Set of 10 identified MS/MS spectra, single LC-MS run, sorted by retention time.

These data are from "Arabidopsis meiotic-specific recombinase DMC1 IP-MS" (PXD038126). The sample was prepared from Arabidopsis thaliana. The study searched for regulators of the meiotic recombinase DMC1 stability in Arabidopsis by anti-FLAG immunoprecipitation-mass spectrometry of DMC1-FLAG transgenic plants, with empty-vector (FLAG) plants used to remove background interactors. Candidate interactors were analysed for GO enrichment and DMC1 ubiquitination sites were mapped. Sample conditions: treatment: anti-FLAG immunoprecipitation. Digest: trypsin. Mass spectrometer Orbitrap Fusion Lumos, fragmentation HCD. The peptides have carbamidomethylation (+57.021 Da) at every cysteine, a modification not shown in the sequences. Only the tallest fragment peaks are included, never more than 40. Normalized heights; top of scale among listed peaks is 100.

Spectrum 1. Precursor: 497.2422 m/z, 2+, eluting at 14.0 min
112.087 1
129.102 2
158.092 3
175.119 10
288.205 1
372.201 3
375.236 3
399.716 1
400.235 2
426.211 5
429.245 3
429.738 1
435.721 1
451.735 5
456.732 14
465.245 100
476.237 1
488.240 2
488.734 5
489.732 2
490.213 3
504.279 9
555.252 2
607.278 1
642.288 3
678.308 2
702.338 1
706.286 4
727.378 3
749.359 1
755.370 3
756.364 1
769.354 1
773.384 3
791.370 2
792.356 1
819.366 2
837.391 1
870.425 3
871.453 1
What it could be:
  RAM(ox)DESIR | 99%
Mods: oxidation on M3; Molecular formula: C38H68N14O15S; Bonds covered: 5 of 7; Residues the ladder does not order: A2-D4
Marked peaks:
112.087 1 Imm-R-NH3
129.102 2 unassigned
158.092 3 y1-NH3
175.119 10 y1
288.205 1 y2
372.201 3 unassigned
375.236 3 y3
399.716 1 unassigned
400.235 2 unassigned
426.211 5 b4-CH4SO
429.245 3 unassigned
429.738 1 unassigned
435.721 1 unassigned
451.735 5 unassigned
456.732 14 unassigned
465.245 100 prec-CH4SO++
476.237 1 unassigned
488.240 2 prec-H2O++
488.734 5 prec-NH3++
489.732 2 unassigned
490.213 3 b4
504.279 9 y4
555.252 2 b5-CH4SO
607.278 1 unassigned
642.288 3 b6-CH4SO
678.308 2 unassigned
702.338 1 unassigned
706.286 4 b6
727.378 3 unassigned
749.359 1 unassigned
755.370 3 b7-CH4SO
756.364 1 unassigned
769.354 1 unassigned
773.384 3 y7-CH4SO
791.370 2 a7
792.356 1 unassigned
819.366 2 b7
837.391 1 y7
870.425 3 unassigned
871.453 1 unassigned

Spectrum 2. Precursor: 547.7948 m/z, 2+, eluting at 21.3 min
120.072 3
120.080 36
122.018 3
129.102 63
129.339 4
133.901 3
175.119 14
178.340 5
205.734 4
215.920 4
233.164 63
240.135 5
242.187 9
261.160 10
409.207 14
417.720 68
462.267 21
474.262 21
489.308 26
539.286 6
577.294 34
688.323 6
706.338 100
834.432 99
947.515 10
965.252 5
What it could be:
  FLKEDSVTR | 99%
Mods: none; Molecular formula: C48H79N13O16; Bonds covered: 6 of 8; Residues the ladder does not order: S6-T8
Marked peaks:
120.072 3 unassigned
120.080 36 Imm-F
122.018 3 unassigned
129.102 63 unassigned
129.339 4 unassigned
133.901 3 unassigned
175.119 14 y1
178.340 5 unassigned
205.734 4 unassigned
215.920 4 unassigned
233.164 63 a2
240.135 5 unassigned
242.187 9 internal LK
261.160 10 b2
409.207 14 y7-NH3++
417.720 68 y7++
462.267 21 y4
474.262 21 y8++
489.308 26 unassigned
539.286 6 prec-NH3++
577.294 34 y5
688.323 6 y6-H2O
706.338 100 y6
834.432 99 y7
947.515 10 y8
965.252 5 unassigned

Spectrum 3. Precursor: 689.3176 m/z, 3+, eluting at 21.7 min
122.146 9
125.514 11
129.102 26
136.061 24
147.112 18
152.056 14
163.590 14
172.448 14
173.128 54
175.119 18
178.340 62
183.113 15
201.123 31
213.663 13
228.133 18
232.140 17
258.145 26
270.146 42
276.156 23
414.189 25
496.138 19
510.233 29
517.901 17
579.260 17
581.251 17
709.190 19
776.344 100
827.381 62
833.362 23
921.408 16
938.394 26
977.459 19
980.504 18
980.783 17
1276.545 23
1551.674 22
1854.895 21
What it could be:
  LSSLNPGSDEKTEETSDEK | 90%
Mods: none; Molecular formula: C83H136N22O39; Bonds covered: 7 of 18; Residues the ladder does not order: L1-S2, S3-L4, P6-K11, T12-E14, T15-D17
Marked peaks:
122.146 9 unassigned
125.514 11 unassigned
129.102 26 y1-H2O
136.061 24 unassigned
147.112 18 y1
152.056 14 unassigned
163.590 14 unassigned
172.448 14 unassigned
173.128 54 a2
175.119 18 unassigned
178.340 62 unassigned
183.113 15 b2-H2O
201.123 31 b2
213.663 13 unassigned
228.133 18 internal LN
232.140 17 unassigned
258.145 26 y2-H2O
270.146 42 b3-H2O
276.156 23 y2
414.189 25 unassigned
496.138 19 unassigned
510.233 29 unassigned
517.901 17 unassigned
579.260 17 y5
581.251 17 unassigned
709.190 19 unassigned
776.344 100 y14++
827.381 62 unassigned
833.362 23 y15++
921.408 16 unassigned
938.394 26 y8
977.459 19 unassigned
980.504 18 unassigned
980.783 17 unassigned
1276.545 23 unassigned
1551.674 22 y14
1854.895 21 unassigned

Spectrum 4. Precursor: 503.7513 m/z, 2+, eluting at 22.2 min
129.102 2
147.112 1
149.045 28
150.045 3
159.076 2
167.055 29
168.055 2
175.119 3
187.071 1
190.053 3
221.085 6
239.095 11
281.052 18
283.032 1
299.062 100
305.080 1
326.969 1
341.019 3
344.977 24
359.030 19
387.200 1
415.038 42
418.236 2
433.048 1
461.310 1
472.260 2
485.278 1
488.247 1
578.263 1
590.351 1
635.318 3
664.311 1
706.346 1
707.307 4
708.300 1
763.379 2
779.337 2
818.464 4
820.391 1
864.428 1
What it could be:
  AATGAFTPDR | 90%
Mods: none; Molecular formula: C43H67N13O15; Bonds covered: 7 of 9; Residues the ladder does not order: P8-D9
Marked peaks:
129.102 2 unassigned
147.112 1 unassigned
149.045 28 unassigned
150.045 3 unassigned
159.076 2 unassigned
167.055 29 unassigned
168.055 2 unassigned
175.119 3 y1
187.071 1 unassigned
190.053 3 unassigned
221.085 6 unassigned
239.095 11 unassigned
281.052 18 unassigned
283.032 1 unassigned
299.062 100 unassigned
305.080 1 unassigned
326.969 1 unassigned
341.019 3 unassigned
344.977 24 unassigned
359.030 19 unassigned
387.200 1 y3
415.038 42 unassigned
418.236 2 unassigned
433.048 1 unassigned
461.310 1 unassigned
472.260 2 unassigned
485.278 1 unassigned
488.247 1 y4
578.263 1 unassigned
590.351 1 unassigned
635.318 3 y5
664.311 1 unassigned
706.346 1 y6
707.307 4 unassigned
708.300 1 unassigned
763.379 2 y7
779.337 2 unassigned
818.464 4 unassigned
820.391 1 unassigned
864.428 1 y8

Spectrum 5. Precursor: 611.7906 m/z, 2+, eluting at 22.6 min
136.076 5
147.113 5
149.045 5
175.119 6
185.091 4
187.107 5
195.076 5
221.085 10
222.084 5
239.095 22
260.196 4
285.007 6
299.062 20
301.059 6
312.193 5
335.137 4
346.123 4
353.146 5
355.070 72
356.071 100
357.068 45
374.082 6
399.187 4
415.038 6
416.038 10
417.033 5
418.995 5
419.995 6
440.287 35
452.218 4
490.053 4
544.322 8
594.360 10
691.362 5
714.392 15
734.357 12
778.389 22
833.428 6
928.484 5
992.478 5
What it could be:
  ETDVSM(ox)ANALR | 90%
Mods: oxidation on M6; Molecular formula: C48H83N15O20S; Bonds covered: 6 of 10; Residues the ladder does not order: E1-T2, A7-L10
Marked peaks:
136.076 5 unassigned
147.113 5 unassigned
149.045 5 unassigned
175.119 6 y1
185.091 4 unassigned
187.107 5 unassigned
195.076 5 unassigned
221.085 10 unassigned
222.084 5 unassigned
239.095 22 unassigned
260.196 4 unassigned
285.007 6 unassigned
299.062 20 unassigned
301.059 6 unassigned
312.193 5 unassigned
335.137 4 unassigned
346.123 4 b3
353.146 5 unassigned
355.070 72 unassigned
356.071 100 unassigned
357.068 45 unassigned
374.082 6 unassigned
399.187 4 unassigned
415.038 6 unassigned
416.038 10 unassigned
417.033 5 unassigned
418.995 5 unassigned
419.995 6 unassigned
440.287 35 unassigned
452.218 4 unassigned
490.053 4 unassigned
544.322 8 y5
594.360 10 unassigned
691.362 5 y6
714.392 15 y7-CH4SO
734.357 12 unassigned
778.389 22 y7
833.428 6 unassigned
928.484 5 y9-CH4SO
992.478 5 y9

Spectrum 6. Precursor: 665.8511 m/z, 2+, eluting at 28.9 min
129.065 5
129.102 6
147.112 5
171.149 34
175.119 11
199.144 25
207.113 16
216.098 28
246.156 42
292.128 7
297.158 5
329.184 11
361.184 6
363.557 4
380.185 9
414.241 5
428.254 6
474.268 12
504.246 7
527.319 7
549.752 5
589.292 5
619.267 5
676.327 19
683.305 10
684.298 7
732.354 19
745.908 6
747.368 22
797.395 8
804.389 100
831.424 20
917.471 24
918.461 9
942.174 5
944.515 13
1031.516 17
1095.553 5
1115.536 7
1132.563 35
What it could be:
  VVTNLGASDIDAR | 99%
Mods: none; Molecular formula: C55H95N17O21; Bonds covered: 11 of 12; Residues the ladder does not order: none
Marked peaks:
129.065 5 internal GA
129.102 6 unassigned
147.112 5 unassigned
171.149 34 a2
175.119 11 y1
199.144 25 b2
207.113 16 unassigned
216.098 28 internal TN
246.156 42 y2
292.128 7 unassigned
297.158 5 unassigned
329.184 11 internal TNL
361.184 6 y3
363.557 4 unassigned
380.185 9 unassigned
414.241 5 b4
428.254 6 internal VTNL
474.268 12 y4
504.246 7 unassigned
527.319 7 b5
549.752 5 unassigned
589.292 5 y5
619.267 5 unassigned
676.327 19 y6
683.305 10 unassigned
684.298 7 unassigned
732.354 19 unassigned
745.908 6 unassigned
747.368 22 y7
797.395 8 unassigned
804.389 100 y8
831.424 20 unassigned
917.471 24 y9
918.461 9 unassigned
942.174 5 unassigned
944.515 13 unassigned
1031.516 17 y10
1095.553 5 unassigned
1115.536 7 y11-NH3
1132.563 35 y11
Likely also present: GSNQLVLDEAER (2+, m/z 665.83): 504.246 is y4, 619.267 is y5, 732.354 is y6, 831.424 is y7

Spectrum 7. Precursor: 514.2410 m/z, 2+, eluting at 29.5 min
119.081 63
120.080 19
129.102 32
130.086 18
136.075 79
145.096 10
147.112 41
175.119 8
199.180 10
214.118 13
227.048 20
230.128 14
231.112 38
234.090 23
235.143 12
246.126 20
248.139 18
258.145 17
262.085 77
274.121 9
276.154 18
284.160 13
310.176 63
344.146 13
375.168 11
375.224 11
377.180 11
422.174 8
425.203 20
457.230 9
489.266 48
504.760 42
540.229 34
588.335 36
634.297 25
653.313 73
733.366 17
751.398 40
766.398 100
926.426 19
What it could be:
  TCILDDYK | 99%
Mods: only the fixed ones; Molecular formula: C44H70N10O16S; Bonds covered: 7 of 7; Residues the ladder does not order: none
Marked peaks:
119.081 63 unassigned
120.080 19 unassigned
129.102 32 y1-H2O
130.086 18 y1-NH3
136.075 79 Imm-Y
145.096 10 unassigned
147.112 41 y1
175.119 8 unassigned
199.180 10 unassigned
214.118 13 unassigned
227.048 20 unassigned
230.128 14 unassigned
231.112 38 unassigned
234.090 23 a2
235.143 12 unassigned
246.126 20 internal CI-CO
248.139 18 unassigned
258.145 17 unassigned
262.085 77 b2
274.121 9 internal CI
276.154 18 unassigned
284.160 13 unassigned
310.176 63 y2
344.146 13 internal LDD
375.168 11 b3
375.224 11 unassigned
377.180 11 unassigned
422.174 8 unassigned
425.203 20 y3
457.230 9 internal ILDD
489.266 48 unassigned
504.760 42 unassigned
540.229 34 y4
588.335 36 unassigned
634.297 25 unassigned
653.313 73 y5
733.366 17 unassigned
751.398 40 unassigned
766.398 100 y6
926.426 19 y7

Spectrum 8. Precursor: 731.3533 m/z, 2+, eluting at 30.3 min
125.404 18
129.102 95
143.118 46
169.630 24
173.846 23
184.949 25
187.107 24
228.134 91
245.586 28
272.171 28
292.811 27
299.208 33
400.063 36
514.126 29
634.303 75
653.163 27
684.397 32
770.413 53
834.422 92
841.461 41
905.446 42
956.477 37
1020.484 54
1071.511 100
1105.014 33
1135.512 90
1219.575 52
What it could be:
  GLGVDDASLTNM(ox)PR | 99%
Mods: oxidation on M12; Molecular formula: C59H100N18O23S; Bonds covered: 7 of 13; Residues the ladder does not order: G1-G3, S8-L9, T10-M12, P13-R14
Marked peaks:
125.404 18 unassigned
129.102 95 unassigned
143.118 46 a2
169.630 24 unassigned
173.846 23 unassigned
184.949 25 unassigned
187.107 24 unassigned
228.134 91 b3
245.586 28 unassigned
272.171 28 y2
292.811 27 unassigned
299.208 33 unassigned
400.063 36 unassigned
514.126 29 unassigned
634.303 75 y5
653.163 27 unassigned
684.397 32 unassigned
770.413 53 unassigned
834.422 92 y7
841.461 41 y8-CH4SO
905.446 42 y8
956.477 37 unassigned
1020.484 54 y9
1071.511 100 y10-CH4SO
1105.014 33 unassigned
1135.512 90 y10
1219.575 52 unassigned

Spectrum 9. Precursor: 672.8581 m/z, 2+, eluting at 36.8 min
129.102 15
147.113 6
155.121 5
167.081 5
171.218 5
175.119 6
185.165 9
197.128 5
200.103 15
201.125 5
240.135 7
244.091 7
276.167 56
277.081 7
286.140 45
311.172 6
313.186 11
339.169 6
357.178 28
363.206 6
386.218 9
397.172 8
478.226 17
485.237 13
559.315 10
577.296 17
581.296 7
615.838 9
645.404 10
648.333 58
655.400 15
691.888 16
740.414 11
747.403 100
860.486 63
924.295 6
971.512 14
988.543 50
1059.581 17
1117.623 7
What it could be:
  GDLAQIVAVSDTR | 99%
Mods: none; Molecular formula: C56H97N17O21; Bonds covered: 9 of 12; Residues the ladder does not order: G1-L3, S10-D11
Marked peaks:
129.102 15 unassigned
147.113 6 unassigned
155.121 5 unassigned
167.081 5 unassigned
171.218 5 unassigned
175.119 6 y1
185.165 9 unassigned
197.128 5 unassigned
200.103 15 internal AQ
201.125 5 unassigned
240.135 7 unassigned
244.091 7 unassigned
276.167 56 y2
277.081 7 unassigned
286.140 45 b3
311.172 6 unassigned
313.186 11 internal LAQ
339.169 6 b4-H2O
357.178 28 b4
363.206 6 unassigned
386.218 9 unassigned
397.172 8 unassigned
478.226 17 y4
485.237 13 b5
559.315 10 unassigned
577.296 17 y5
581.296 7 b6-NH3
615.838 9 unassigned
645.404 10 unassigned
648.333 58 y6
655.400 15 unassigned
691.888 16 unassigned
740.414 11 unassigned
747.403 100 y7
860.486 63 y8
924.295 6 unassigned
971.512 14 y9-NH3
988.543 50 y9
1059.581 17 y10
1117.623 7 unassigned

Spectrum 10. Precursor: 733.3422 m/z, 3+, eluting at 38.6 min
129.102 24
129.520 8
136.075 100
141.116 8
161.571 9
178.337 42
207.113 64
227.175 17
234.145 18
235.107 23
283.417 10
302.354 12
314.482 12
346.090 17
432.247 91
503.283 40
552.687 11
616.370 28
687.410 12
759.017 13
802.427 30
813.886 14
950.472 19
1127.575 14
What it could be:
  YADDDIKDAIEM(ox)DALAPTSK | 90%
Mods: oxidation on M12; Molecular formula: C93H148N22O37S; Bonds covered: 7 of 19; Residues the ladder does not order: Y1-A2, D3-M12, P17-T18, S19-K20
Marked peaks:
129.102 24 y1-H2O
129.520 8 unassigned
136.075 100 Imm-Y
141.116 8 unassigned
161.571 9 unassigned
178.337 42 unassigned
207.113 64 a2
227.175 17 unassigned
234.145 18 y2
235.107 23 b2
283.417 10 unassigned
302.354 12 unassigned
314.482 12 unassigned
346.090 17 internal DDD
432.247 91 y4
503.283 40 y5
552.687 11 unassigned
616.370 28 y6
687.410 12 y7
759.017 13 unassigned
802.427 30 y8
813.886 14 unassigned
950.472 19 unassigned
1127.575 14 unassigned